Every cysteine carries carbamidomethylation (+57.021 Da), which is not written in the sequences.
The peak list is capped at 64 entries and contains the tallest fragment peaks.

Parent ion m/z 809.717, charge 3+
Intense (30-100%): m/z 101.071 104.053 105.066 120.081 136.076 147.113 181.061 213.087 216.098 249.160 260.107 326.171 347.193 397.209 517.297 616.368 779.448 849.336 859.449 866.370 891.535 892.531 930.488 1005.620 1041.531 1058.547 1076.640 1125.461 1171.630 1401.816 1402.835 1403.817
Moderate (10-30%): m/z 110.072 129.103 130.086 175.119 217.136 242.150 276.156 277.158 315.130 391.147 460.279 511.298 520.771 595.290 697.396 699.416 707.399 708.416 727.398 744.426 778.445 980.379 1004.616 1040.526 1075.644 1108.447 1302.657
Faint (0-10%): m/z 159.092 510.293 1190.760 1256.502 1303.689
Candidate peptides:
* YLNSECVMQMLQADQVGLAEK, 0.99
Modifications: only the fixed ones
Monoisotopic mass: 2426.1280 Da
Measured neutral mass: 2426.129 Da
Residues the ladder does not order: Y1-L2, N3-V7, M8-Q9
Assigned peaks: y1 (147.113), y2 (276.156), y3 (347.193), y4 (460.279), y5 (517.297), y6 (616.368), y7 (744.426), y8 (859.449), y9 (930.488), y10 (1058.547), y11 (1171.630), y12 (1302.657), b2 (277.158), b7 (866.370), b9 (1125.461), b10 (1256.502), y1-H2O (129.103), y1-NH3 (130.086), y7-NH3 (727.398), y10-H2O (1040.526), y10-NH3 (1041.531), y10-H2O 2+ (520.771), b7-NH3 (849.336), b8-NH3 (980.379), b9-NH3 (1108.447), a2 (249.160), internal-LQ (242.150), internal-CV (260.107), internal-QAD (315.130), internal-CVM (391.147), imm(Q) (101.071), imm(M) (104.053), imm(Y) (136.076)
Likely interfering peptide: SQPDLAILAVNTFVK (2+), giving b2 (216.098), y7 (778.445), y8 (891.535), y9 (1004.616), y10 (1075.644)

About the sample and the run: The proteins were cleaved with trypsin. Analysis was carried out on Q Exactive.